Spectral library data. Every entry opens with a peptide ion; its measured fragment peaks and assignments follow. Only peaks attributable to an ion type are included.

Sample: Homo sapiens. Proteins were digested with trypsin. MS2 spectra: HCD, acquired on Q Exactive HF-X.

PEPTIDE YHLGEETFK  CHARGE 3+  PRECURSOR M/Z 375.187
86.097 : 999 [L/I immonium]
147.113 : 371 [y1]
102.055 : 277 [E immonium]
129.102 : 275 [y1-H2O]
120.081 : 262 [F immonium]
84.045 : 253 [E-H2O immonium]
301.129 : 222 [b2]
130.086 : 157 [y1-NH3]
84.081 : 147 [K-NH3 immonium]
136.076 : 116 [Y immonium]
294.180 : 113 [y2]
395.229 : 89 [y3]
110.071 : 75 [H immonium]
414.212 : 70 [b3]
506.262 : 61 [y4-H2O]
471.234 : 60 [b4]
600.279 : 39 [b5]
524.272 : 36 [y4]
273.133 : 29 [a2]
101.108 : 18 [K immonium]
P(correct): 99%